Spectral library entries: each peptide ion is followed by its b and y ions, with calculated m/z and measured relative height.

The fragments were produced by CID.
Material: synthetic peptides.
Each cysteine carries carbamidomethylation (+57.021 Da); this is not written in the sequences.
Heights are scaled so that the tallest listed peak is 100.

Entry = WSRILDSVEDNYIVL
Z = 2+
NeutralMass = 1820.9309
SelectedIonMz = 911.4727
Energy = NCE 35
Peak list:
430.220 → 6 (b3)
507.318 → 2 (y4)
543.304 → 5 (b4)
621.361 → 1 (y5)
656.388 → 10 (b5)
658.318 → 8 (b11^2)
736.388 → 2 (y6)
739.849 → 39 (b12^2)
771.415 → 27 (b6)
796.391 → 56 (b13^2)
818.433 → 1 (y14^2)
845.925 → 100 (b14^2)
858.447 → 5 (b7)
865.430 → 6 (y7)
957.515 → 14 (b8)
1051.531 → 2 (y9)
1086.558 → 11 (b9)
1166.558 → 2 (y10)
1201.585 → 9 (b10)
1315.628 → 8 (b11)
1478.691 → 16 (b12)
1591.775 → 18 (b13)
$$$$

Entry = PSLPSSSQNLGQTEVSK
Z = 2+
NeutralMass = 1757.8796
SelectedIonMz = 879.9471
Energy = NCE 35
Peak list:
298.176 → 2 (b3)
333.213 → 7 (y3)
395.229 → 2 (b4)
462.256 → 4 (y4)
482.261 → 2 (b5)
563.304 → 9 (y5)
569.293 → 2 (b6)
691.362 → 3 (y6)
731.363 → 100 (y14^2)
748.384 → 36 (y7)
784.384 → 4 (b8)
787.905 → 36 (y15^2)
831.421 → 2 (y16^2)
861.468 → 15 (y8)
898.427 → 2 (b9)
975.511 → 15 (y9)
1011.511 → 10 (b10)
1068.532 → 2 (b11)
1103.569 → 7 (y10)
1190.601 → 9 (y11)
1196.591 → 6 (b12)
1277.633 → 10 (y12)
1297.638 → 3 (b13)
1364.665 → 7 (y13)
1426.681 → 6 (b14)
1461.718 → 53 (y14)
1525.749 → 5 (b15)
1574.802 → 2 (y15)
1612.781 → 2 (b16)
$$$$

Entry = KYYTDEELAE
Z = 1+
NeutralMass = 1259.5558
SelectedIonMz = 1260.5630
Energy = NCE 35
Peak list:
556.277 → 1 (b4)
671.304 → 12 (b5)
800.346 → 8 (b6)
929.389 → 22 (b7)
969.405 → 3 (y8)
1042.473 → 67 (b8)
1113.510 → 100 (b9)
1132.468 → 3 (y9)
$$$$

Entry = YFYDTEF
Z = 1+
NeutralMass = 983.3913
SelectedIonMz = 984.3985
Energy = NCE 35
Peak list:
311.139 → 4 (b2)
396.177 → 2 (y3)
474.202 → 5 (b3)
511.203 → 3 (y4)
589.229 → 23 (b4)
674.267 → 16 (y5)
690.277 → 29 (b5)
819.320 → 100 (b6)
821.335 → 3 (y6)
$$$$

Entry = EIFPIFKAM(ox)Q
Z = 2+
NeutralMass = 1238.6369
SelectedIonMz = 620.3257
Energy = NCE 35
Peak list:
243.134 → 15 (b2)
294.112 → 4 (y2)
365.149 → 2 (y3)
390.202 → 19 (b3)
425.728 → 69 (y7^2)
473.773 → 2 (b8^2)
487.255 → 2 (b4)
493.244 → 25 (y4)
499.262 → 92 (y8^2)
547.291 → 2 (b9^2)
555.804 → 3 (y9^2)
600.339 → 6 (b5)
640.312 → 30 (y5)
747.408 → 5 (b6)
753.396 → 6 (y6)
850.449 → 100 (y7)
946.540 → 2 (b8)
997.518 → 14 (y8)
1093.575 → 8 (b9)
$$$$

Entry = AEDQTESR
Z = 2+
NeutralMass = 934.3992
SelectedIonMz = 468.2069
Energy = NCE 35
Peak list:
175.119 → 3 (y1)
201.087 → 37 (b2)
262.151 → 19 (y2)
316.114 → 11 (b3)
368.167 → 8 (y6^2)
391.194 → 17 (y3)
432.688 → 7 (y7^2)
444.173 → 11 (b4)
492.241 → 28 (y4)
545.220 → 7 (b5)
620.300 → 16 (y5)
674.263 → 7 (b6)
735.327 → 100 (y6)
761.295 → 3 (b7)
$$$$

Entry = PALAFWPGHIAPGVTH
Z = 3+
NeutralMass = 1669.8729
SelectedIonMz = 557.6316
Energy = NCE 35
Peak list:
169.097 → 7 (b2)
257.124 → 4 (y2)
282.181 → 11 (b3)
353.218 → 10 (b4)
356.193 → 1 (y3)
413.214 → 2 (y4)
416.227 → 8 (y8^2)
444.738 → 2 (y9^2)
489.253 → 24 (b9^2)
493.264 → 26 (y10^2)
500.287 → 12 (b5)
510.267 → 25 (y5)
545.795 → 14 (b10^2)
581.304 → 28 (y6)
586.304 → 18 (y11^2)
629.840 → 2 (b12^2)
658.351 → 5 (b13^2)
659.838 → 48 (y12^2)
686.366 → 13 (b6)
694.388 → 30 (y7)
695.357 → 63 (y13^2)
707.885 → 5 (b14^2)
751.899 → 100 (y14^2)
758.409 → 4 (b15^2)
787.417 → 29 (y15^2)
831.447 → 2 (y8)
840.440 → 2 (b8)
888.469 → 2 (y9)
977.499 → 3 (b9)
985.521 → 12 (y10)
1161.620 → 3 (b11)
$$$$

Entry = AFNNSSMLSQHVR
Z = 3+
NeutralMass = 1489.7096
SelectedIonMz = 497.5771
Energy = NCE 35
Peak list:
219.113 → 7 (b2)
411.246 → 1 (y3)
479.250 → 6 (y8^2)
522.766 → 7 (y9^2)
579.788 → 11 (y10^2)
626.337 → 2 (y5)
636.809 → 100 (y11^2)
710.344 → 4 (y12^2)
$$$$

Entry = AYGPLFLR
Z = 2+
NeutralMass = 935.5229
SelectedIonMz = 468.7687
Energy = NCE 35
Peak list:
175.119 → 2 (y1)
235.108 → 27 (b2)
288.203 → 5 (y2)
292.129 → 10 (b3)
323.208 → 8 (y5^2)
351.719 → 25 (y6^2)
433.250 → 8 (y7^2)
435.271 → 7 (y3)
502.266 → 3 (b5)
548.355 → 2 (y4)
645.408 → 18 (y5)
649.334 → 4 (b6)
702.430 → 100 (y6)
762.419 → 3 (b7)
$$$$

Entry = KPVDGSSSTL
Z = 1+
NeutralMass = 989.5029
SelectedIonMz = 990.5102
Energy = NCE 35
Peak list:
325.223 → 20 (b3)
407.214 → 1 (y4)
440.250 → 100 (b4)
497.272 → 12 (b5)
551.267 → 1 (y6)
584.304 → 31 (b6)
666.294 → 19 (y7)
671.336 → 33 (b7)
758.368 → 42 (b8)
765.362 → 15 (y8)
859.416 → 91 (b9)
862.415 → 68 (y9)
$$$$

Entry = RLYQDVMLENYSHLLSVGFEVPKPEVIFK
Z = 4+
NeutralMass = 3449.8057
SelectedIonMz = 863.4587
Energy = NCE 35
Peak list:
294.181 → 7 (y2)
318.192 → 1 (y5^2)
338.674 → 2 (b5^2)
352.887 → 1 (y9^3)
366.718 → 2 (y6^2)
388.208 → 3 (b6^2)
407.265 → 3 (y3)
430.766 → 3 (y7^2)
433.256 → 4 (b3)
444.924 → 2 (y11^3)
453.729 → 2 (b7^2)
463.931 → 2 (y12^3)
479.292 → 17 (y8^2)
496.954 → 2 (y13^3)
506.334 → 10 (y4)
510.271 → 7 (b8^2)
525.964 → 3 (y14^3)
528.826 → 20 (y9^2)
550.596 → 2 (b13^3)
561.314 → 5 (b4)
563.659 → 1 (y15^3)
574.792 → 5 (b9^2)
588.291 → 1 (b14^3)
593.348 → 6 (y10^2)
601.354 → 4 (y16^3)
625.986 → 1 (b15^3)
631.814 → 3 (b10^2)
635.376 → 3 (y5)
647.040 → 16 (y17^3)
654.996 → 4 (b16^3)
666.882 → 6 (y11^2)
676.341 → 29 (b5)
688.019 → 5 (b17^3)
695.392 → 10 (y12^2)
707.026 → 7 (b18^3)
713.345 → 12 (b11^2)
730.405 → 11 (y19^3)
732.429 → 43 (y6)
744.927 → 8 (y13^2)
756.049 → 8 (b19^3)
756.861 → 3 (b12^2)
768.419 → 11 (y20^3)
775.410 → 18 (b6)
788.443 → 30 (y14^2)
799.063 → 17 (b20^3)
811.434 → 41 (y21^3)
825.391 → 41 (b13^2)
832.086 → 15 (b21^3)
844.985 → 97 (y15^2)
849.128 → 30 (y22^3)
881.933 → 30 (b14^2)
892.808 → 6 (y23^3)
901.527 → 28 (y16^2)
906.450 → 18 (b7)
907.135 → 17 (b23^3)
925.831 → 10 (y24^3)
938.475 → 60 (b15^2)
939.486 → 30 (b24^3)
957.577 → 100 (y8)
964.174 → 8 (y25^3)
970.056 → 28 (y17^2)
981.991 → 20 (b16^2)
982.500 → 30 (b25^3)
1006.860 → 7 (y26^3)
1013.572 → 31 (y18^2)
1015.523 → 9 (b26^3)
1019.534 → 16 (b8)
1031.525 → 26 (b17^2)
1053.218 → 12 (b27^3)
1056.645 → 16 (y9)
1060.036 → 30 (b18^2)
1061.214 → 14 (y27^3)
1095.104 → 12 (y19^2)
1098.909 → 6 (y28^3)
1102.241 → 10 (b28^3)
1133.570 → 19 (b19^2)
1148.577 → 17 (b9)
1152.125 → 10 (y20^2)
1185.688 → 11 (y10)
1198.091 → 87 (b20^2)
1216.647 → 13 (y21^2)
1247.625 → 86 (b21^2)
1262.620 → 10 (b10)
1273.189 → 3 (y22^2)
1332.756 → 2 (y11)
1338.709 → 2 (y23^2)
1360.199 → 4 (b23^2)
1388.243 → 2 (y24^2)
1389.778 → 9 (y12)
1425.683 → 5 (b11)
1488.846 → 2 (y13)
1512.715 → 7 (b12)
1575.878 → 2 (y14)
1649.774 → 1 (b13)
1762.858 → 1 (b14)
$$$$

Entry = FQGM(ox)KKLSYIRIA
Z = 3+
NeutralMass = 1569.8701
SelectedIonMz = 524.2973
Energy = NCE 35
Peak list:
276.134 → 2 (b2)
304.647 → 6 (b5^2)
359.240 → 6 (y3)
361.713 → 7 (y6^2)
418.255 → 4 (y7^2)
425.236 → 11 (b7^2)
468.752 → 4 (b8^2)
472.324 → 17 (y4)
480.191 → 6 (b4)
482.303 → 100 (y8^2)
546.350 → 4 (y9^2)
608.286 → 4 (b5)
619.868 → 6 (y10^2)
635.388 → 22 (y5)
648.379 → 50 (y11^2)
712.408 → 4 (y12^2)
722.420 → 72 (y6)
736.381 → 7 (b6)
741.419 → 2 (b12^2)
835.504 → 9 (y7)
963.599 → 2 (y8)
$$$$